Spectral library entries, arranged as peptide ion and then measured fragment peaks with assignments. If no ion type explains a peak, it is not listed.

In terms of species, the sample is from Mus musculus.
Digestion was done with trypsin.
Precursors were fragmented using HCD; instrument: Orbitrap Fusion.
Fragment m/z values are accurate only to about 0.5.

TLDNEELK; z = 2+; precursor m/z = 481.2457
861.44,4% = y7+ isotope; 860.41,11% = y7+; 748.26,19% = y6+ isotope; 747.28,68% = y6+; 730.29,4% = y6-NH3+
633.30,7% = y5+ isotope; 632.28,24% = y5+; 615.25,3% = y5-NH3+; 573.36,2% = b5+; 518.22,3% = y4+
260.21,11% = y2+; 215.15,12% = b2+; 187.09,100% = a2+; 147.10,19% = y1+; 130.08,22% = y1-NH3+
129.08,15% = y1-H2O+
Reliability: 0.99